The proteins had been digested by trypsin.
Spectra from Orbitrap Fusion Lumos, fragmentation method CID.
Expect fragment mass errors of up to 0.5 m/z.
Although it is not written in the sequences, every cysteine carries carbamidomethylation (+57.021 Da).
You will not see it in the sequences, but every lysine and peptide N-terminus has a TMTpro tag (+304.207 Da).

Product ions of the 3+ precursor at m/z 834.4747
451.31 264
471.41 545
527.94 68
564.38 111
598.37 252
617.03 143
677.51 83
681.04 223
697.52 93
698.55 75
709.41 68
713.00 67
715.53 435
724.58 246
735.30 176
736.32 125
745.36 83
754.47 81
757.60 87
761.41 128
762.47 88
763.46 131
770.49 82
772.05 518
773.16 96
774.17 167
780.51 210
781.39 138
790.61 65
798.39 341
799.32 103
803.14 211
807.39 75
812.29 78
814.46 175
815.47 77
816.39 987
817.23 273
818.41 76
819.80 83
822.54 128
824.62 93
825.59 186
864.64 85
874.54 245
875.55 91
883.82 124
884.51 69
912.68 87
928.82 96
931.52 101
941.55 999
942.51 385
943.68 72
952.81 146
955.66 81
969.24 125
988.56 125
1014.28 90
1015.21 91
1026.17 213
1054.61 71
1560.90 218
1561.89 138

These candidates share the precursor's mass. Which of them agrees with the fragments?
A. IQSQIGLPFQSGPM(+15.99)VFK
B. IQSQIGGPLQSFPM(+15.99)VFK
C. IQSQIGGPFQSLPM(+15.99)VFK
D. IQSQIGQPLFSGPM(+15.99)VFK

Candidate C. Matched b and y ions stand at 11 for A, 12 for B, 14 for C and 11 for D.

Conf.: firm
Labelled peaks:
  451.31 y1
  471.41 y5(2+)
  527.94 y6(2+)
  598.37 y2
  617.03 b9(2+)
  681.04 b10(2+)
  697.52 y3
  715.53 b11-H2O(2+)
  724.58 b11(2+)
  757.60 y10(2+)
  761.41 b4
  772.05 b12-H2O(2+)
  814.46 y12(2+)
  874.54 b5
  875.55 b5 iso1
  931.52 b6
  941.55 y5
  942.51 y5 iso1
  952.81 b15(2+)
  988.56 b7
  1026.17 b16(2+)
  1054.61 y6
  1560.90 b12
  1561.89 b12 iso1